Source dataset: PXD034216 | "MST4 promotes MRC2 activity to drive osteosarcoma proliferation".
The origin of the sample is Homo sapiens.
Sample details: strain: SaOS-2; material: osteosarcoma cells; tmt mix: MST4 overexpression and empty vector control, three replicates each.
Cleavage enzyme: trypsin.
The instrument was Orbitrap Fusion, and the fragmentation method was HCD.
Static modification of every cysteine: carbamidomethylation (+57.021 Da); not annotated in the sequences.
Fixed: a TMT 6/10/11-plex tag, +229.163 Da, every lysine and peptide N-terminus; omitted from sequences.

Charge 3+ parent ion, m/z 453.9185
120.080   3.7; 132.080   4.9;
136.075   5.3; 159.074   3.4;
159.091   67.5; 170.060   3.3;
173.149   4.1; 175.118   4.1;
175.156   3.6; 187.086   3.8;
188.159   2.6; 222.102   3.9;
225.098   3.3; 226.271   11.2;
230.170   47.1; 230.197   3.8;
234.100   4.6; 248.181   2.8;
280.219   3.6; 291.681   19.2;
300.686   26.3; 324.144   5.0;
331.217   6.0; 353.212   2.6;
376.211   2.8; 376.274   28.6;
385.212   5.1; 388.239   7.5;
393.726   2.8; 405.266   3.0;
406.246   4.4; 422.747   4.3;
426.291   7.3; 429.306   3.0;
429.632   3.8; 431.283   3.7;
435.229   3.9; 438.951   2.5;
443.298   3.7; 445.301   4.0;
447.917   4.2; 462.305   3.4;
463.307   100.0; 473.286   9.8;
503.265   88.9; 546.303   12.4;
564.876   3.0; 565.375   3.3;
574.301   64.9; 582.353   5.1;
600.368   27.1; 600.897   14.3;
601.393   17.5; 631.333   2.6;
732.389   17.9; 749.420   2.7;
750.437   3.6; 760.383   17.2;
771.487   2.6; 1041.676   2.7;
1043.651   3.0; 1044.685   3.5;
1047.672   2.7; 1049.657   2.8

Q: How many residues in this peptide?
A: It has 8 residues.

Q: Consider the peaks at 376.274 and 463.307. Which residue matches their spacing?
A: A residue mass of 87.032, that of serine (S), matches the observed gap of 87.033.

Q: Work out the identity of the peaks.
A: imm. W 159.091, int(HS) 225.098, whole tag 230.170, y3-18^2 291.681, y3^2 300.686, int(WH) 324.144, b1 331.217, y1 376.274, y4-17^2 385.212, b2 388.239, y4^2 393.726, y2-18 445.301, parent-18^3 447.917, y2 463.307, b3 503.265, b4 574.301, y3-18 582.353, y3 600.368, a5 732.389, b5 760.383

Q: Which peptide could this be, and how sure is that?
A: TGN[Deamidated]AWHSK (0.99)

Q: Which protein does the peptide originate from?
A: Poly [ADP-ribose] polymerase 1 (PARP1, P09874), residues 622 to 629.

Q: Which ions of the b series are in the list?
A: b1, b2, b3, b4 and b5.